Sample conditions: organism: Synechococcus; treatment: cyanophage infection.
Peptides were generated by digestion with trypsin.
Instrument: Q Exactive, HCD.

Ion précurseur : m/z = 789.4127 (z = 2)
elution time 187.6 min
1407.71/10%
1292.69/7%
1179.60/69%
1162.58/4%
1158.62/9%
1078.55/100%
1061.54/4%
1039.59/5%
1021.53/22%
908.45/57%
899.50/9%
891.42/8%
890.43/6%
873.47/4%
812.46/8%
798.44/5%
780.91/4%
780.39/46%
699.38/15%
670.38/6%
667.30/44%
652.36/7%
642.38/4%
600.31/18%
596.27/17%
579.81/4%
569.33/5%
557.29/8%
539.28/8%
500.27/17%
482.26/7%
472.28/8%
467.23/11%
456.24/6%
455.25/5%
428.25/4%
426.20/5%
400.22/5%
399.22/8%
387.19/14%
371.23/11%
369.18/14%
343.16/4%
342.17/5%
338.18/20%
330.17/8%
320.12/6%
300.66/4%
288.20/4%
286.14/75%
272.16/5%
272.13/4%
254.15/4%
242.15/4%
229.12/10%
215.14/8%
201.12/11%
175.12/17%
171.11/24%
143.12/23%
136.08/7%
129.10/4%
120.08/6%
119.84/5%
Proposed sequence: GLDLTGLQIAEEYR
Confidence: moderate, 70%
Could also be: GLDITGLQIAEEYR (very low, 30%)
Fragment annotation (first sequence):
Y immonium	136.08
a2	143.12
b2	171.11
y1	175.12
internal LD-28	201.12
internal LT	215.14
internal LD	229.12
internal LQ	242.15
internal LTG-18	254.15
internal LTG	272.16
b3	286.14
internal DLT	330.17
y2	338.18
a4	371.23
internal DLTG	387.19
b4	399.22
internal TGLQ	400.22
y3	467.23
a5	472.28
b5-18	482.26
b5	500.27
b6-18	539.28
b6	557.29
y4	596.27
a7	642.38
b7-18	652.36
y5	667.30
b7	670.38
y6	780.39
parent-17^2	780.91
b8	798.44
y7-18	890.43
y7-17	891.42
y7	908.45
y8	1021.53
y9	1078.55
y10-17	1162.58
y10	1179.60
y11	1292.69
y12	1407.71